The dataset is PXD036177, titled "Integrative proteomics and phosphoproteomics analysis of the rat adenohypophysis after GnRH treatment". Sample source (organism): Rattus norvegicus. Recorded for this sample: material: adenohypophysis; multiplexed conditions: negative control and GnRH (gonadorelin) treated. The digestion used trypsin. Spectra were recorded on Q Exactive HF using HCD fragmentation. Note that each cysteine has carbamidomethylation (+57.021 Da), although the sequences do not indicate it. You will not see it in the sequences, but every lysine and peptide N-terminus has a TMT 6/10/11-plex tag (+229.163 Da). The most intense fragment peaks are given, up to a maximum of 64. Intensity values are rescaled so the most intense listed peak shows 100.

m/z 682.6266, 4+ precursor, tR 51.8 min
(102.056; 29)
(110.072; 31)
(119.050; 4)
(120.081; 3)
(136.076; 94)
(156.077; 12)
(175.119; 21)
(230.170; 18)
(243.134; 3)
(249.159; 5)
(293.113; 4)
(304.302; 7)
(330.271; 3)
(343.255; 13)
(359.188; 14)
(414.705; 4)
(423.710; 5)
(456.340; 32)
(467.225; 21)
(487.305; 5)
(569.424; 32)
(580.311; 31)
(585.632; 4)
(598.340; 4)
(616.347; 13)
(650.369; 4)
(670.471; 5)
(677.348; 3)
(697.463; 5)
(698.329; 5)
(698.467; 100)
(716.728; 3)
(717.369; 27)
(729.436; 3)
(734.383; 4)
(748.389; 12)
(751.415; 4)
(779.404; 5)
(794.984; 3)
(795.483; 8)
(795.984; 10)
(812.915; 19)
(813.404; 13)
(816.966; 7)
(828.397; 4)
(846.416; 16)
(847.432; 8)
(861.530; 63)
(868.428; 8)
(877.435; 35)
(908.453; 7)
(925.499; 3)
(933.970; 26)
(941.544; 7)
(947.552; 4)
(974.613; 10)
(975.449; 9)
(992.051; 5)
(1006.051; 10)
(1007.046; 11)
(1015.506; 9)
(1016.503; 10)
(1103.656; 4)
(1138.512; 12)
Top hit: LLLEYLEEKYEEHLYER (firm)
Mods: only the fixed ones
Formula: C121[13C]8H197N25[15N]2O37
Calculated mass: 2726.4573 Da
Error: +7.3 ppm
Taxon: Schistosoma japonicum
Measured neutral mass: 2726.477 Da
Order not shown by the fragments: Y15-E16
Ion assignments: 102.056: imm E; 110.072: imm H; 136.076: imm Y; 175.119: y1; 230.170: intact tag; 243.134: internal LE; 293.113: internal EY; 343.255: b1; 359.188: y5++; 414.705: y6-H2O++; 423.710: y6++; 456.340: b2; 467.225: y3; 487.305: internal EK; 569.424: b3; 580.311: y4; 650.369: internal EKY; 670.471: a4; 677.348: y13+++; 698.467: b4; 716.728: b13+++; 717.369: y5; 729.436: internal LEEK; 748.389: y9++; 795.483: b9++; 795.984: b9++ isotope; 812.915: y10++; 828.397: y6-H2O; 846.416: y6; 861.530: b5; 868.428: y11-H2O++; 877.435: y11++; 933.970: y12++; 941.544: b11++; 974.613: b6; 975.449: y7; 1006.051: b12++; 1015.506: y13++; 1103.656: b7; 1138.512: y8